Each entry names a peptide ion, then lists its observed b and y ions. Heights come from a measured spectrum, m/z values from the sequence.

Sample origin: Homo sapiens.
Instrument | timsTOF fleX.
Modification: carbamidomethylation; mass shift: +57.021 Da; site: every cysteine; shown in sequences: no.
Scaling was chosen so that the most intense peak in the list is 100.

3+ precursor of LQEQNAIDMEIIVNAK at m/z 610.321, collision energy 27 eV
393.740 97 y7 2+
431.261 100 y4
459.260 72 y8 2+
499.251 10 b4
544.345 70 y5
613.294 55 b5
657.429 70 y6
684.331 8 b6
786.472 73 y7
797.415 58 b7
858.435 64 y15 2+
912.442 31 b8
917.512 41 y8
1032.539 50 y9
1043.483 64 b9
1172.525 59 b10

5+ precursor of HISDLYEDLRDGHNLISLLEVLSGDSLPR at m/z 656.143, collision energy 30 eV
472.264 28 y9 2+
472.288 100 y4
566.293 60 b5
593.327 27 y11 2+
644.336 59 y6
731.368 68 y7
844.452 18 y8
973.426 59 b8

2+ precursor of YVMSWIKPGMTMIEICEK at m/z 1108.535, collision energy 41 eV
394.180 100 b3
791.397 93 y6
922.437 62 y7
1023.485 55 y8
1193.585 44 b10
1294.632 40 b11
1425.673 60 b12
1538.757 65 b13

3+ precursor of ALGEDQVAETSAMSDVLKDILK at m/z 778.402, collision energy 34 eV
371.193 37 b4
614.278 10 b6
616.850 27 y11 2+
710.889 55 y13 2+
729.487 61 y6
775.411 67 y14 2+
784.384 27 b8
810.929 92 y15 2+
860.464 100 y16 2+
924.493 55 y17 2+
943.582 95 y8
982.006 62 y18 2+
1014.474 20 b10
1037.504 14 b20 2+
1075.038 69 y20 2+
1232.692 38 y11
1420.772 47 y13